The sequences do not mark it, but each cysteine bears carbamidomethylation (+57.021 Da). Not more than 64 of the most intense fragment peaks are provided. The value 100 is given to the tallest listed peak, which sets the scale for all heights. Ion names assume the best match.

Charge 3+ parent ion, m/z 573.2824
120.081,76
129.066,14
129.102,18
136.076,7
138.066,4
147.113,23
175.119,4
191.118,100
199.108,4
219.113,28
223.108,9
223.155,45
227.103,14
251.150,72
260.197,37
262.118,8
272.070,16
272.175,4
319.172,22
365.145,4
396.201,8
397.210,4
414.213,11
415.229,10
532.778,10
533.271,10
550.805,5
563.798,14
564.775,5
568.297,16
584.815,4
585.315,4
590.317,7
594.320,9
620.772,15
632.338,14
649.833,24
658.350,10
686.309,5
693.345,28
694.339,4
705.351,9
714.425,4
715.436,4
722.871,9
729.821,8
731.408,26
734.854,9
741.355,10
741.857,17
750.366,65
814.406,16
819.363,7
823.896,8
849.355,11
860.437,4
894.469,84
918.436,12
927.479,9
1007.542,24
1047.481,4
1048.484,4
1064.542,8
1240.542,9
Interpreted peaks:
m/z 147.113: y1
m/z 260.197: y2
m/z 590.317: y5
m/z 814.406: y7
m/z 927.479: y8
m/z 1064.542: y9
m/z 532.778: y9(2+)
m/z 568.297: y10(2+)
m/z 649.833: y11(2+)
m/z 693.345: y12(2+)
m/z 750.366: y13(2+)
m/z 823.896: y14(2+)
m/z 219.113: b2
m/z 729.821: b13(2+)
m/z 129.102: y1-18
m/z 741.355: y13-18(2+)
m/z 741.857: y13-17(2+)
m/z 191.118: a2
m/z 223.155: int HL-28
m/z 251.150: int HL
m/z 262.118: int FN
m/z 365.145: int NSY
m/z 120.081: imm F
m/z 136.076: imm Y
Peptide candidates:
#1 AFNSYAHLSHSQDIK, 0.99
PTMs: none; Formula: C76H112N22O24; From protein: Transcription factor 20 (TCF20, Q9UGU0); Residues: 1295-1309; Protein's organism: Homo sapiens

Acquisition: Organism(s): Homo sapiens. Sample conditions: strain: U2OS; extract: His10-SUMO-2 conjugate purification (denaturing). Digested with trypsin. MS2 fragmentation method: HCD.